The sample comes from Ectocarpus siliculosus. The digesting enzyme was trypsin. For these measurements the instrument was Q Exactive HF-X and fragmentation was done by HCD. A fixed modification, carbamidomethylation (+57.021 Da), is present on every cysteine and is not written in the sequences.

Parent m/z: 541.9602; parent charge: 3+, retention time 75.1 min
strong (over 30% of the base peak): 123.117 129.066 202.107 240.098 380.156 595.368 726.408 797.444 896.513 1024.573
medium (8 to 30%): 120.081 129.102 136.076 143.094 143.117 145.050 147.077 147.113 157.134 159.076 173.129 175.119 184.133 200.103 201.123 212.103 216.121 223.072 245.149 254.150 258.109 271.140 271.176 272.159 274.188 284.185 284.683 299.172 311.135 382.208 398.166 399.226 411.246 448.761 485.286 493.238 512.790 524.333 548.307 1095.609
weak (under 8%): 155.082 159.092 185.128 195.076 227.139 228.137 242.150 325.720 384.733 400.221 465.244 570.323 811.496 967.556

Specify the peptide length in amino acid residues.
The peptide has 16 residues.

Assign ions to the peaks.
y1+: 175.119
y2+: 274.188
y3+: 411.246
y4+: 524.333
y5+: 595.368
y6+: 726.408
y7+: 797.444
y7++: 399.226
y8+: 896.513
y8++: 448.761
y9+: 967.556
y10+: 1024.573
y10++: 512.790
y11+: 1095.609
y11++: 548.307
b2+: 258.109
b2-H2O+: 240.098
b3-H2O+: 311.135
b4-H2O+: 398.166
int. AG: 129.066
int. IA-CO: 157.134
int. AS: 159.076
int. SI-CO: 173.129
int. IA: 185.128
int. QA: 200.103
int. SI: 201.123
int. GAV: 228.137
int. IAG: 242.150
int. ASI-H2O: 254.150
int. ASI: 272.159
int. AGAV: 299.172
int. QASI: 400.221

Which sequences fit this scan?
- EQASIAGAVAMALHVR - 0.99

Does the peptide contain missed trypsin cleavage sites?
None were missed.